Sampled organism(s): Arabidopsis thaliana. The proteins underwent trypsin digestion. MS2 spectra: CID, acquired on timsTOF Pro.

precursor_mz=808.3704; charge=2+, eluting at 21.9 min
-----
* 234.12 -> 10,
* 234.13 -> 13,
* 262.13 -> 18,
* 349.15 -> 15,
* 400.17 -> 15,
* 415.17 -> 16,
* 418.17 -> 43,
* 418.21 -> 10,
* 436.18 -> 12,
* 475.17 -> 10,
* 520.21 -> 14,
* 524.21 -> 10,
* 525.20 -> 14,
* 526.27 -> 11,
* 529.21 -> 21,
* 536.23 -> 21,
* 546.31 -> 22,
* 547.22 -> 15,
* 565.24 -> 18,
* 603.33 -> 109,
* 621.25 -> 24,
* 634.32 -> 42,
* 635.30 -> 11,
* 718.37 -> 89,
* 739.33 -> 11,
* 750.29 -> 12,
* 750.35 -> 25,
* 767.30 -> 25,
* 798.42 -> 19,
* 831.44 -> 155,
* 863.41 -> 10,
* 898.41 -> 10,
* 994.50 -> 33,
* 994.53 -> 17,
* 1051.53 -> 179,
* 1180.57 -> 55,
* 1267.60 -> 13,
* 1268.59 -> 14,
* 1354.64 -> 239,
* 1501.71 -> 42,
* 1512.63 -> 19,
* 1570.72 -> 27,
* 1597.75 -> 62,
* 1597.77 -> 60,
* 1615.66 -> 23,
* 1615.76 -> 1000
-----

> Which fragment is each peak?
y(3) +NER 418.21
y(4) +K 546.31
y(5) +G 603.33
y(6) +D 718.37
y(7) +I 831.44
y(8) +Y 994.50
y(9) +G 1051.53
y(9)++ 526.27
y(10) +E 1180.57
y(11) +S 1267.60
y(11)++ 634.32
y(12) +S 1354.64
y(13) +F 1501.71
b(3) +[Carbamidomethyl]-GFS 349.15
b(4) +S 436.18
b(5) +E 565.24
b(8) +GYI 898.41
b(4)-H2O 418.17
b(5)-H2O 547.22
b(7)-H2O 767.30
a(2) 234.12
precursor 1615.76
y(11) isotope 1268.59

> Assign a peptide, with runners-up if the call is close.
[Carbamidomethyl]-GFSSEGYIDGKNER (confidence 0.85); or anything else (confidence 0.15)

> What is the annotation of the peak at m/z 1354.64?
The peak at m/z 1354.64 belongs to y(12), i.e. the last 12 residues (SSEGYIDGKNER), charge 1+.